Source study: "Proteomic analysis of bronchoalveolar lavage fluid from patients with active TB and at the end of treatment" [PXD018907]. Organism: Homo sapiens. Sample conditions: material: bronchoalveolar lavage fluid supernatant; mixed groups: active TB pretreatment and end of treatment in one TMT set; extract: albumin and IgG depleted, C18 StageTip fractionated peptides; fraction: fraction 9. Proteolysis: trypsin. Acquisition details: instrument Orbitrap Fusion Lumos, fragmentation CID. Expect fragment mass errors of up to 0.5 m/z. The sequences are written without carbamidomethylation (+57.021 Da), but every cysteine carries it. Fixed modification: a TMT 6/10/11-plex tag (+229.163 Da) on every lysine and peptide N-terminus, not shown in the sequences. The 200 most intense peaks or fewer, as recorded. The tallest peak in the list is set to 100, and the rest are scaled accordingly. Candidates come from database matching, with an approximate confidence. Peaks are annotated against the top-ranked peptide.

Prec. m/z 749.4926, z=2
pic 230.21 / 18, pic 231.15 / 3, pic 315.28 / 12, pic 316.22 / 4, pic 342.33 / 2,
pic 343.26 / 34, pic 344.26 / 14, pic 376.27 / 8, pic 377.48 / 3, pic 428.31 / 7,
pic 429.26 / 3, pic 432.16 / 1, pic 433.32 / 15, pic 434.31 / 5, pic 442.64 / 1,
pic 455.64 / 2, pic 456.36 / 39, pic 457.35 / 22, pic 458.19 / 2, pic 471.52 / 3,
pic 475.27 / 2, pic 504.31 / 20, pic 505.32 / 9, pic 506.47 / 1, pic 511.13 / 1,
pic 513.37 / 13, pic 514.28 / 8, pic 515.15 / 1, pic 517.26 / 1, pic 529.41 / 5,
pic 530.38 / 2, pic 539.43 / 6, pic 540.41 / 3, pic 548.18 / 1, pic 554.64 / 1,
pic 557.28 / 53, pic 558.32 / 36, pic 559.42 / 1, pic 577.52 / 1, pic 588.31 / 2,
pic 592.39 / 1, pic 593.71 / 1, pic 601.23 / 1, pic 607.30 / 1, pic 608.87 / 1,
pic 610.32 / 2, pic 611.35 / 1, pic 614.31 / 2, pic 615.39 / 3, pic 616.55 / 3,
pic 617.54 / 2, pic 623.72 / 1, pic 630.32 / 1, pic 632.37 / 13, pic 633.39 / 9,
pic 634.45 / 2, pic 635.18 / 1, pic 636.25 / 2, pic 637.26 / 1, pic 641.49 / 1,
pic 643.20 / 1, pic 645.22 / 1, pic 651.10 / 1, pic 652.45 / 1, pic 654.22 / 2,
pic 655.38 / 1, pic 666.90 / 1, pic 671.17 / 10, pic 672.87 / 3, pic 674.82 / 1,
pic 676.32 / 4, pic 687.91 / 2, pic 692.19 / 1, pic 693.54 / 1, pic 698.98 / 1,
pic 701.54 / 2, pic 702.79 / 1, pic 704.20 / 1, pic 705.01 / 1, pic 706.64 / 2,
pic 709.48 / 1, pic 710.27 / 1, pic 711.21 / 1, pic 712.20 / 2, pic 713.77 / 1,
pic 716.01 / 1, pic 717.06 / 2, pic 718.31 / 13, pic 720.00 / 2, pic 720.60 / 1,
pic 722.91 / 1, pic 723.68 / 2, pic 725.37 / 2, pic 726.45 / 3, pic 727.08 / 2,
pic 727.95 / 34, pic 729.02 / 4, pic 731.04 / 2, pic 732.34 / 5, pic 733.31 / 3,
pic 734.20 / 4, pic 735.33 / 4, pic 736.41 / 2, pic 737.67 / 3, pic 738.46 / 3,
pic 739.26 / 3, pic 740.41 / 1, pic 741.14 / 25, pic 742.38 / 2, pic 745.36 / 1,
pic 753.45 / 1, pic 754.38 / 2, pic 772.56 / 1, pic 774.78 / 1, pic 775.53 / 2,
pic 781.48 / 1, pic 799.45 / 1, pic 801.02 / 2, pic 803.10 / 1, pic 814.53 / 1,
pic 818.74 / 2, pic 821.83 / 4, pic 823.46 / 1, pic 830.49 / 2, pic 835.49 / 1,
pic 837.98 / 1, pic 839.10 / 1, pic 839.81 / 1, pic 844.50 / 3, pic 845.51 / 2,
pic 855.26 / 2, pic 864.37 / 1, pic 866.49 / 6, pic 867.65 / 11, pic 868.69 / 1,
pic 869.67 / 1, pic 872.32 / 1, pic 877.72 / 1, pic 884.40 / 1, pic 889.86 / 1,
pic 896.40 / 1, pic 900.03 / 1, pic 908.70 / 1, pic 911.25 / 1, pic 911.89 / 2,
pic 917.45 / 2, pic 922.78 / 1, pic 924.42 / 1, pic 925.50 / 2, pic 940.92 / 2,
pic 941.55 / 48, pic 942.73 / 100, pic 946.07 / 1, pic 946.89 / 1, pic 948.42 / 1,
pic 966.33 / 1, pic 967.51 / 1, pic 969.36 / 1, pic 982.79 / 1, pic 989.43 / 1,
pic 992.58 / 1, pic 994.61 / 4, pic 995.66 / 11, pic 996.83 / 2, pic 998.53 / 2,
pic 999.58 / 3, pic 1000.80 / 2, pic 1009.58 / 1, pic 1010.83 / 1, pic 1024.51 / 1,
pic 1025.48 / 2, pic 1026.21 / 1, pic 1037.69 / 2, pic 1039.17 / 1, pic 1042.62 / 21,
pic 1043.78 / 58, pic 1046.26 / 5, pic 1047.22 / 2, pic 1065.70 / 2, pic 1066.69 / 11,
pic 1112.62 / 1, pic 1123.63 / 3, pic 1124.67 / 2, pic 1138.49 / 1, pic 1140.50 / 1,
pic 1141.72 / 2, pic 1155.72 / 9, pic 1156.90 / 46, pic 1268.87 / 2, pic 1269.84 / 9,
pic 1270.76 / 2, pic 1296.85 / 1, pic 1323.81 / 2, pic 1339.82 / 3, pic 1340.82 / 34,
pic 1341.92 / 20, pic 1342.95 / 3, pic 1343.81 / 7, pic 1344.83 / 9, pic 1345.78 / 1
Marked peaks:
- y1, 376.27
- y2, 433.32
- y3, 504.31
- y4, 632.37
- y6, 844.50
- y7, 941.55
- y8, 1042.62
- y9, 1155.72
- b1, 343.26
- b2, 456.36
- b3, 557.28
- b6, 866.49
- b7, 994.61
- b8, 1065.70
- y4-17, 615.39
- b3-18, 539.43
- a1, 315.28
- a2, 428.31
- a3, 529.41
- y2 isotope, 434.31
- y3 isotope, 505.32
What it could be:
#1 LITPVLQAGK (prob. 99%)
Elemental formula: C64[13C]8H126N14[15N]2O17 | Precursor error: +0.7 ppm | Intensity explained: 29% | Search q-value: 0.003 | Observed mass: 1496.971 Da